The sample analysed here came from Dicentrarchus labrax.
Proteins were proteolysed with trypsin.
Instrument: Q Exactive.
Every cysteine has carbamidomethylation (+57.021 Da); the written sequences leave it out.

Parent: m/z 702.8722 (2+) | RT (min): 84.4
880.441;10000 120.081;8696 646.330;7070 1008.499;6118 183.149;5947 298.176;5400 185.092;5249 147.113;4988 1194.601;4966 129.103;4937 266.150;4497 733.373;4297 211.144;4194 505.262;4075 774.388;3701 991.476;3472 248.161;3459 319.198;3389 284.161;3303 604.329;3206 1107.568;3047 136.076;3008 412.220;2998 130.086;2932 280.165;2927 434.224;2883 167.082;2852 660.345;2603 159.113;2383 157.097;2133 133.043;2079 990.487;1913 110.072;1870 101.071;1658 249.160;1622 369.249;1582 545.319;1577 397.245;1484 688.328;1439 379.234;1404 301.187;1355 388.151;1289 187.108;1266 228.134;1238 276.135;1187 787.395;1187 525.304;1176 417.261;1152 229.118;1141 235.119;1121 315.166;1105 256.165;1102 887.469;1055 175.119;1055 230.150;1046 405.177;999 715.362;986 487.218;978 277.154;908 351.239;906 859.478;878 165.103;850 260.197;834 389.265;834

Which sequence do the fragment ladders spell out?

For precursor m/z 702.8722 and charge 2+: neutral mass 1403.730 Da.

y ions: C-terminus first, starting mass water plus a proton (19.018):
y1 147.113: +128.095 = K
y2 248.161: +101.048 = T
y3 319.198: +71.037 = A
y4 434.224: +115.026 = D
y5 505.262: +71.038 = A
y6 604.329: +99.067 = V
y7 733.373: +129.044 = E
y8 880.441: +147.068 = F
y9 1008.499: +128.058 = Q
y10 1107.568: +99.069 = V
y11 1194.601: +87.033 = S
Delta (MH+ - last y): 210.14 = possibly L/I + P (order not shown)

b fragments, read from the N-terminus, starting with one proton (1.007):
b2 211.144: +210.137 = possibly L/I + P (order not shown)
b3 298.176: +87.032 = S
b4 397.245: +99.069 = V
b5 525.304: +128.059 = Q

Partial sequence: <gap 210.137>SVQFEVADATK.

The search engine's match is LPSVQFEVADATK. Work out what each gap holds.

LP weighs 210.137, for the gap of 210.137.
Peptide mass: 1403.730 Da (calculated).

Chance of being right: 99%
Ion assignments: 147.11 y1; 248.16 y2; 319.20 y3; 434.22 y4; 505.26 y5; 604.33 y6; 733.37 y7; 880.44 y8; 1008.50 y9; 1107.57 y10; 1194.60 y11; 646.33 y12^2; 211.14 b2; 298.18 b3; 397.25 b4; 525.30 b5; 129.10 y1-H2O; 130.09 y1-NH3; 230.15 y2-H2O; 301.19 y3-H2O; 715.36 y7-H2O; 990.49 y9-H2O; 991.48 y9-NH3; 280.17 b3-H2O; 379.23 b4-H2O; 183.15 a2; 369.25 a4; 157.10 internal PS-CO; 159.11 internal SV-CO; 167.08 internal PS-H2O; 185.09 internal PS; 187.11 internal SV; 228.13 internal VQ; 229.12 internal EV; 266.15 internal PSV-H2O; 276.14 internal QF; 284.16 internal PSV; 315.17 internal SVQ; 405.18 internal QFE; 412.22 internal PSVQ; 688.33 internal PSVQFE; 101.07 Q immonium; 120.08 F immonium